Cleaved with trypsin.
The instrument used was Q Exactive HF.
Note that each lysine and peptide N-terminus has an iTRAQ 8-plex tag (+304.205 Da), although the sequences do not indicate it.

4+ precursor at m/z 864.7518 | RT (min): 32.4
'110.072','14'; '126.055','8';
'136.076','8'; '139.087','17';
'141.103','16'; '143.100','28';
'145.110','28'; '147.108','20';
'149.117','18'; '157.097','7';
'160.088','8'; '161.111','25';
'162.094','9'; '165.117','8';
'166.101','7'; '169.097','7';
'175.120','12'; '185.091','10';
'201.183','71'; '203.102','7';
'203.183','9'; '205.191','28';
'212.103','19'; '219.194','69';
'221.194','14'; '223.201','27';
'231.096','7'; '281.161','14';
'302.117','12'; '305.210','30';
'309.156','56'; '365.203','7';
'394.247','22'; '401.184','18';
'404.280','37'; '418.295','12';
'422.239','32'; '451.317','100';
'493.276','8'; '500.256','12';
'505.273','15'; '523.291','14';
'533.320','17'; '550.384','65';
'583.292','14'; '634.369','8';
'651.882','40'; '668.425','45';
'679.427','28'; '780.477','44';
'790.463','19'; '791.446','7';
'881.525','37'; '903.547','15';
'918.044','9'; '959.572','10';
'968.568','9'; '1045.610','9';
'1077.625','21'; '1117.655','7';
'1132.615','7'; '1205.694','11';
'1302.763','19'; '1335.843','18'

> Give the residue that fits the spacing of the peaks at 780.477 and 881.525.
Observed 101.048, residue mass 101.048, matched to threonine (T).

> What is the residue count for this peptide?
A total of 24 residues.

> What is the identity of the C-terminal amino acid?
The residue is lysine (K).

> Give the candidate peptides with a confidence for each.
VETGVLKPGM[Oxidation]VVTFAPPNLTTEVK (98%)

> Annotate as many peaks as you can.
internal AP-CO = 141.103 | internal GV = 157.097 | internal AP = 169.097 | internal TT-H2O = 185.091 | internal TT = 203.102 | internal PN = 212.103 | internal ET = 231.096 | internal PGM[Oxidation] = 302.117 | tag ion = 305.210 | internal PPN = 309.156 | internal PGM[Oxidation]V = 401.184 | b1 = 404.280 | internal PPNL = 422.239 | y1 = 451.317 | internal PGM[Oxidation]VV = 500.256 | b2 = 533.320 | y2 = 550.384 | b3 = 634.369 | y9^2+ = 651.882 | b7^2+ = 668.425 | y3 = 679.427 | y4 = 780.477 | b5 = 790.463 | y5 = 881.525 | b6 = 903.547 | b12^2+ = 918.044 | b13-H2O^2+ = 959.572 | b13^2+ = 968.568 | b15^2+ = 1077.625 | y8 = 1205.694 | y9 = 1302.763 | b7 = 1335.843

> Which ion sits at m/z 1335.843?
The annotation at m/z 1335.843 is b7, which stands for the first 7 residues (VETGVLK), charge 1+.